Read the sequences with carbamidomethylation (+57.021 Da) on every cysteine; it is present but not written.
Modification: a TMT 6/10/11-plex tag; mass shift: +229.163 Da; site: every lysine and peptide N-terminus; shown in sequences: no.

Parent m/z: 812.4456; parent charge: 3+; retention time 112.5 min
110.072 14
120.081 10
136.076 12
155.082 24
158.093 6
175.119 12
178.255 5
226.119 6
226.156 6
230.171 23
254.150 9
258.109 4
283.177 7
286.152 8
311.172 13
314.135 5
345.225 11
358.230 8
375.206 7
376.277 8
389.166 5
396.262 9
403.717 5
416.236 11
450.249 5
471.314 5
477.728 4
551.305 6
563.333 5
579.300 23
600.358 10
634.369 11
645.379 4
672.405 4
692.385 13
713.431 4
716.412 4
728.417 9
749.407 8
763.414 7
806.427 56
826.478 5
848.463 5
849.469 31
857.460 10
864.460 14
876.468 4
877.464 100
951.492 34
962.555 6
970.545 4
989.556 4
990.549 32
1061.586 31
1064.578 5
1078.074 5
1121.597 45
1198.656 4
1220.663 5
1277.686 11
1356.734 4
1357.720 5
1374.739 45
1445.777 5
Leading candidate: GEYLGGAIAPGVGISTEALFQR
Reliability: 0.99
Close rivals: none in contention
Elemental formula: C107[13C]4H176N27[15N]O33; Calculated mass: 2434.3059 Da; Precursor mass error: +3.7 ppm; Share of listed intensity explained: 79%; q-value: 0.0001; Source protein: Type III pantothenate kinase (coaX, B8FZE5); Location: 143-164; Species: Desulfitobacterium hafniense
Peak identities: 175.119 = y1+, 450.249 = y3+, 563.333 = y4+, 634.369 = y5+, 763.414 = y6+, 864.460 = y7+, 951.492 = y8+, 1064.578 = y9+, 1121.597 = y10+, 1220.663 = y11+, 1277.686 = y12+, 1374.739 = y13+, 1445.777 = y14+, 416.236 = b2+, 579.300 = b3+, 692.385 = b4+, 749.407 = b5+, 806.427 = b6+, 877.464 = b7+, 990.549 = b8+, 1061.586 = b9+, 158.093 = y1-NH3+, 286.152 = y2-NH3+, 1356.734 = y13-H2O+, 1357.720 = y13-NH3+, 551.305 = a3+, 849.469 = a7+, 962.555 = a8+, 155.082 = internal PG, 226.119 = internal APG, 254.150 = internal PGV, 311.172 = internal PGVG, 389.166 = internal STEA, 120.081 = imm(F), 136.076 = imm(Y), 230.171 = intact tag

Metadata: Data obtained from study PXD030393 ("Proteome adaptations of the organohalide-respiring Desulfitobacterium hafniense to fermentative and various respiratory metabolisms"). Species: Desulfitobacterium hafniense DCB-2. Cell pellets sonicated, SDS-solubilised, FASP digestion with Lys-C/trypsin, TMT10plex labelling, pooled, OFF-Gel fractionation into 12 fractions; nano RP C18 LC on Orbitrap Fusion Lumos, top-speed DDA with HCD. Enzyme used for proteolysis: trypsin. The measurements used Orbitrap Fusion Lumos as the mass spectrometer and HCD for fragmentation.